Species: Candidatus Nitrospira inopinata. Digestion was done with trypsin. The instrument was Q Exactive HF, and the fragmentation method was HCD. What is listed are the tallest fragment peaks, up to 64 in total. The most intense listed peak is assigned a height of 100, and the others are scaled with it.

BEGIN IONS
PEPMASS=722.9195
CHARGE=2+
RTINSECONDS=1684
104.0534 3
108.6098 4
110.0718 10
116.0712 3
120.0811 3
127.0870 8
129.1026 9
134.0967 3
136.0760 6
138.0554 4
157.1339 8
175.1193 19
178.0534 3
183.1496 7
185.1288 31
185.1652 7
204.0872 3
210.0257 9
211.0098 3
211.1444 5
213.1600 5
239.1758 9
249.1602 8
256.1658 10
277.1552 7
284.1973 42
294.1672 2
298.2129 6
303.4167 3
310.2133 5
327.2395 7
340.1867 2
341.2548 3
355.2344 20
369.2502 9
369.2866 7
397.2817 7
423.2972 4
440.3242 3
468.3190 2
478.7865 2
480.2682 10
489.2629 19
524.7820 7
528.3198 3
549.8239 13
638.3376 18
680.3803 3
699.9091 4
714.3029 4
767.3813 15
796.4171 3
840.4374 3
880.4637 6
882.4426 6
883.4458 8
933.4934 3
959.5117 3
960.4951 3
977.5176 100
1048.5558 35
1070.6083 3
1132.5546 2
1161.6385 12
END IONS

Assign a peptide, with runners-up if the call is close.
LAVIAPIEGTPAHR
P(correct): 0.99
Lower-ranked matches: none in contention

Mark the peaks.
977.5176	y9
284.1973	b3
1048.5558	y10
185.1288	b2
355.2344	internal AVIA
489.2629	y9^2
175.1193	y1
638.3376	y6
767.3813	y7
1161.6385	y11
110.0718	H immonium
480.2682	y4
157.1339	a2
183.1496	internal PI-CO
524.7820	y10^2
185.1652	internal VI-CO
369.2866	a4
397.2817	b4
880.4637	y8
211.1444	internal PI
213.1600	internal VI
960.4951	y9-NH3
959.5117	y9-H2O
440.3242	a5
340.1867	internal PIE
468.3190	b5
294.1672	y2-H2O

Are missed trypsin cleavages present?
Count: 0.

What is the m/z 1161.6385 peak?
m/z: 1161.6385 | Ion: y11 | Description: the last 11 residues (IAPIEGTPAHR), charge 1+

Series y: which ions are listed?
y1, y4, y6, y7, y8, y9, y10 and y11.

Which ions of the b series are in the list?
b2, b3, b4 and b5.